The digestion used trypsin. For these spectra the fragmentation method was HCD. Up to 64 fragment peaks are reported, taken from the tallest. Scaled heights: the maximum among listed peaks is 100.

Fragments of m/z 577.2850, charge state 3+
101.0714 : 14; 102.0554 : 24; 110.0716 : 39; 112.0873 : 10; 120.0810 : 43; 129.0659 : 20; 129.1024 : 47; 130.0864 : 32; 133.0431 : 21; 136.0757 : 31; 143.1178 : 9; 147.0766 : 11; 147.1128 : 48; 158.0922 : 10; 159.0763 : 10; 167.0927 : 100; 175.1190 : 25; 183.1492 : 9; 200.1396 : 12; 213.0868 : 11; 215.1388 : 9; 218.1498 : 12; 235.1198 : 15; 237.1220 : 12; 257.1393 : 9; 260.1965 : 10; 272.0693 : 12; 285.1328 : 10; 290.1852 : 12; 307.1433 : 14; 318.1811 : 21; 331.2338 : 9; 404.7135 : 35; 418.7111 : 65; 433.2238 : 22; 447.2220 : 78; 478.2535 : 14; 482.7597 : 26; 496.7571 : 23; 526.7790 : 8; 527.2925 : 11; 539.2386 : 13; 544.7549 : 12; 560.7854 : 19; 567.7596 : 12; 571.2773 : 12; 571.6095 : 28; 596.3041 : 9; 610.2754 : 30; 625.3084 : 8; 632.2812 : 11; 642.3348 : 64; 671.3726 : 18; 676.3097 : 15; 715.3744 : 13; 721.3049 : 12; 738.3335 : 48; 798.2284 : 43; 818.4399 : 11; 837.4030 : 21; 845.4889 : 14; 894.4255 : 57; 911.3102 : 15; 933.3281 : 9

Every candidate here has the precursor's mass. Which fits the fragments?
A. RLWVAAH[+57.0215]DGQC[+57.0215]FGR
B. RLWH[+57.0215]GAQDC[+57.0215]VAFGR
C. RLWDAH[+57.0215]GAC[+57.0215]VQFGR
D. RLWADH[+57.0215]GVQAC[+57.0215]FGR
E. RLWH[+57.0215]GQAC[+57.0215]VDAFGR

Option D. Totals of matched b and y ions: 4 for A, 2 for B, 8 for C, 13 for D and 2 for E.

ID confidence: 0.90
What each peak is:
| m/z | ion |
|---|---|
| 101.0714 | Q immonium |
| 110.0716 | H immonium |
| 112.0873 | R-NH3 immonium |
| 120.0810 | F immonium |
| 133.0431 | C(cam) immonium |
| 158.0922 | y1-NH3 |
| 175.1190 | y1 |
| 418.7111 | b6(2+) |
| 447.2220 | b7(2+) |
| 496.7571 | b8(2+) |
| 539.2386 | y4 |
| 544.7549 | y9(2+) |
| 560.7854 | b9(2+) |
| 571.2773 | p-H2O(3+) |
| 571.6095 | p-NH3(3+) |
| 596.3041 | b10(2+) |
| 610.2754 | y5 |
| 625.3084 | b5-NH3 |
| 642.3348 | b5 |
| 721.3049 | y6-NH3 |
| 738.3335 | y6 |
| 837.4030 | y7 |
| 894.4255 | y8 |